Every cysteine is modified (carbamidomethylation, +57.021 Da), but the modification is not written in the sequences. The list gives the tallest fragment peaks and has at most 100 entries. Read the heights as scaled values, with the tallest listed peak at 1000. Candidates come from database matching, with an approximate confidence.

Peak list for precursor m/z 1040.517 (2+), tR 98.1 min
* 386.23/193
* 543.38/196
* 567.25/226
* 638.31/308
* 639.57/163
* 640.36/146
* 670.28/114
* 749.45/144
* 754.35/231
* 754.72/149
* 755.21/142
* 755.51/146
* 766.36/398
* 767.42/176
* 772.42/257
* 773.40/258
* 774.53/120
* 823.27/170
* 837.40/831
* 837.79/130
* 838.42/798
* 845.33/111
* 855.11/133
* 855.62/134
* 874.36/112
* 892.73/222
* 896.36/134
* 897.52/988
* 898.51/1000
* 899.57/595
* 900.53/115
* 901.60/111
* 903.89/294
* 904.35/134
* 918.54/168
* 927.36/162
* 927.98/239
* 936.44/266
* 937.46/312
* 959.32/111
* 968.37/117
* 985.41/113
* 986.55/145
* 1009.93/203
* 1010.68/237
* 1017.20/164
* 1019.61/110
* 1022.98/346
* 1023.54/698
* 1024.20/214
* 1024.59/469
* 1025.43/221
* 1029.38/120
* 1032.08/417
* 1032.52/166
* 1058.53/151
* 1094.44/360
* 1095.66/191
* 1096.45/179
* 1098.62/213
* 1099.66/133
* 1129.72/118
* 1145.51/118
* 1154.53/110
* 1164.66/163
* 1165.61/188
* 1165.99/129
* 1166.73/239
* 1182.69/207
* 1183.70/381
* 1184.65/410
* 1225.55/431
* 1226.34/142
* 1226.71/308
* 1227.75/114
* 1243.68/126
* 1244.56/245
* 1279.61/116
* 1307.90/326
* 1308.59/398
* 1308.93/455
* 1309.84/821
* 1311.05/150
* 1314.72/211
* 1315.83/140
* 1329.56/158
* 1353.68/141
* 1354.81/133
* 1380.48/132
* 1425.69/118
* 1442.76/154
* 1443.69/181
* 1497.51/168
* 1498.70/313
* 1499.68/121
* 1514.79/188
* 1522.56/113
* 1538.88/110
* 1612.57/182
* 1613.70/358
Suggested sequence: LIAGLDGSQMASVAQAYEQK
Posterior probability: 99%
Alternative assignments: none
Modifications: none
Formula: C89H146N24O31S
Theoretical neutral mass: 2079.0307 Da
Explained intensity: 22%
Cleavages seen: 11 of 19
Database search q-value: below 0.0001
Protein match: Annexin (AB1Y20_019486, A0AB34JUP8)
Protein positions: 315-334
Organism: Prymnesium parvum
Residues whose order the peaks leave open: L1-L5, D6-G7, Y17-K20
Marked peaks: 567.25 = y4 | 638.31 = y5 | 766.36 = y6 | 837.40 = y7 | 936.44 = y8 | 1023.54 = y9 | 1094.44 = y10 | 1225.55 = y11 | 1353.68 = y12 | 1612.57 = y15 | 640.36 = b7 | 986.55 = b10 | 1243.68 = b13 | 1314.72 = b14 | 1442.76 = b15 | 386.23 = y3-H2O | 1425.69 = b15-NH3 | 767.42 = y6 M+1 | 1315.83 = b14 M+1 | 1354.81 = y12 M+1

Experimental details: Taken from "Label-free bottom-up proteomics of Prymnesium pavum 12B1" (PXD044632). Sample: Prymnesium parvum. Conditions of this sample: strain: 12B1; material: lyophilized cell pellet; extract: tryptic peptides (urea/SDS lysate). The sample was digested using trypsin. MS2 spectra: CID, acquired on Orbitrap Fusion. Fragment masses are of low resolution, good to about 0.5 m/z.